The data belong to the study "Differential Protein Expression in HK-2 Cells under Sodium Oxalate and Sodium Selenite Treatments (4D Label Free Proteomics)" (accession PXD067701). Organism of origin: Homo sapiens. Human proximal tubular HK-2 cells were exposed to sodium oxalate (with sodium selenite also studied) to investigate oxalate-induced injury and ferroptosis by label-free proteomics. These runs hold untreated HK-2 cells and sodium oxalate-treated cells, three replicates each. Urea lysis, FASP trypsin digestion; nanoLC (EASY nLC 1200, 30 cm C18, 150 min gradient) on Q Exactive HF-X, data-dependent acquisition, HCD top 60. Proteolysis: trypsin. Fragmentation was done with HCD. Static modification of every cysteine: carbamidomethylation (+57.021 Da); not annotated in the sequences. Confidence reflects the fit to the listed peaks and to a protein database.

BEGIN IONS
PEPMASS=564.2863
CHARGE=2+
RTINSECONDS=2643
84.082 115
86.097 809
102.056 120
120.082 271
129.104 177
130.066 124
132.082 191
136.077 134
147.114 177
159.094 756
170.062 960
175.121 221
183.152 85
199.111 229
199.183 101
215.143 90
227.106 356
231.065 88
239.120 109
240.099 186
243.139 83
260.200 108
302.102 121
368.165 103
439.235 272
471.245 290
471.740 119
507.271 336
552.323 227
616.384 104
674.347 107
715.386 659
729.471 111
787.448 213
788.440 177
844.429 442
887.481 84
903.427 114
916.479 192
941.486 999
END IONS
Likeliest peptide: WPEYIYTR (almost certain)
Formula: C55H74N12O14; Error: +11.8 ppm; Intensity explained: 54%; Bond coverage: 6 of 7; From protein: Threonine--tRNA ligase 1, cytoplasmic (TARS1, P26639); Species: Homo sapiens; Measured neutral mass: 1126.558 Da; Cleavage: one end was not made by the enzyme
Labelled peaks: L/I immonium at 86.10, E immonium at 102.06, Y immonium at 136.08, W immonium at 159.09, y_1 at 175.12, int(PE-CO) at 199.11, int(PE) at 227.11, y_3 at 439.24, y_7++ at 471.25, y_4 at 552.32, y_5 at 715.39, y_6 at 844.43, y_7 at 941.49